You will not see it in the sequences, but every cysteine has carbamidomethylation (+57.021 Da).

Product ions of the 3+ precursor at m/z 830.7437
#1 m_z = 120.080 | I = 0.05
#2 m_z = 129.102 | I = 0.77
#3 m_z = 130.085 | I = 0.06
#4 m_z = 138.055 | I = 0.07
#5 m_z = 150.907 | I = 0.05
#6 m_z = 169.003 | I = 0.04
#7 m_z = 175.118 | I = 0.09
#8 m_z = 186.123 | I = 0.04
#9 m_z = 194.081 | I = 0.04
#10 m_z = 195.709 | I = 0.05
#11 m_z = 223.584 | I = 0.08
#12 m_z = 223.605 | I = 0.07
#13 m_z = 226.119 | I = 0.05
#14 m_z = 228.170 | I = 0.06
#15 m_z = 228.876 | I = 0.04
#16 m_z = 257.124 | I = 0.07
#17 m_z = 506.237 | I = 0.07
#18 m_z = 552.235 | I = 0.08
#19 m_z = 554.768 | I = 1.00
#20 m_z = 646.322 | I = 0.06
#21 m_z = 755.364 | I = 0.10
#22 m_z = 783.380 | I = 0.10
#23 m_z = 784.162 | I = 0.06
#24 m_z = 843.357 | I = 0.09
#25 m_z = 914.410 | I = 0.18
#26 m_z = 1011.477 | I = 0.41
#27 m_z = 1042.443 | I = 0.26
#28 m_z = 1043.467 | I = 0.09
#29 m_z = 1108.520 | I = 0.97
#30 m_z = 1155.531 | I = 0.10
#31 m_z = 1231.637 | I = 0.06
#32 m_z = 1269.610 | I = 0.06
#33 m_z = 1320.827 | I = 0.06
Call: KVPPQNDSFGAQLPPMHQQQSR, probability 90%
PTMs: none
Elemental formula: C107H168N34O33S
Mass error: -5.7 ppm
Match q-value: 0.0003
Species: Mus musculus
Neutral mass: 2489.209 Da
Order not shown by the fragments: K1-V2, P3-Q12, Q18-S21
Peak identities:
mz,ion
554.77,y9^2+
1108.52,y9
1011.48,y8
914.41,y7
783.38,y6
175.12,y1
552.24,internal PPQND
257.12,internal QQ
506.24,y8^2+
646.32,y5
1269.61,b12
228.17,b2
120.08,imm F
226.12,internal PQ

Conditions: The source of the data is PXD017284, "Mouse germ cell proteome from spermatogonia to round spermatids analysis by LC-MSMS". The sample was obtained from Mus musculus. The sample: material: male germ cells; fraction: fraction 4. The sample was digested using trypsin. Which instrument and fragmentation? Q Exactive HF and HCD.